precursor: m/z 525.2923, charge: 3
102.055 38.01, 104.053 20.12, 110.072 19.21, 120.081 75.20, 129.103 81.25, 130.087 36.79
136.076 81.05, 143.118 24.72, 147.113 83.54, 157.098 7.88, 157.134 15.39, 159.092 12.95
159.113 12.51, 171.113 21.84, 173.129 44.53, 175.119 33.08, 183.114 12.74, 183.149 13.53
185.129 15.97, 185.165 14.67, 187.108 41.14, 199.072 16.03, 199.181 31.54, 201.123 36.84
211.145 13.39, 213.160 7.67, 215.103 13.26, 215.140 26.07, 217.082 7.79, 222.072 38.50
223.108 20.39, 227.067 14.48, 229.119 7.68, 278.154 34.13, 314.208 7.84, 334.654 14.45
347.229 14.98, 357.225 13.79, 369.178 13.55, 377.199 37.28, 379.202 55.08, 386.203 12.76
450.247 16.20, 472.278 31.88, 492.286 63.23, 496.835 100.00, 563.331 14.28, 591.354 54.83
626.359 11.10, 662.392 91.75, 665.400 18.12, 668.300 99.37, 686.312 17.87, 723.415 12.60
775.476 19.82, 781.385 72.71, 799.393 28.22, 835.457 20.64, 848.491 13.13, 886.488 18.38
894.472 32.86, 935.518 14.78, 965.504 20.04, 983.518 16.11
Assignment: EN(deam)GLRDILAVLTMK, 0.99
Monoisotopic mass: 1572.8545 Da
Mass error: +0.3 ppm
Matched intensity: 57%
Neutral mass: 1572.855 Da
Order not fixed by the main ion series: E1-N2, G3-D6
Peaks accounted for:
mz,ion
147.113,y(1)
278.154,y(2)
379.202,y(3)
492.286,y(4)
591.354,y(5)
662.392,y(6)
775.476,y(7)
665.400,y(12)^2
686.312,b(6)
799.393,b(7)
983.518,b(9)
129.103,y(1)-H2O
130.087,y(1)-NH3
227.067,b(2)-H2O
668.300,b(6)-H2O
334.654,b(6)-H2O^2
781.385,b(7)-H2O
894.472,b(8)-H2O
965.504,b(9)-H2O
102.055,a(1)
217.082,a(2)
143.118,internal GL-CO
157.134,internal LA-CO
171.113,internal GL
185.129,internal LA
185.165,internal VL-CO
201.123,internal DI-CO
213.160,internal VL
215.140,internal LT
229.119,internal DI
314.208,internal VLT
104.053,imm(M)

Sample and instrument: This one is from Homo sapiens. Experimental condition: material: bladder tissue; method: LC-MS/MS, Q Exactive HF. Digestion protease: trypsin. Fragmentation | HCD.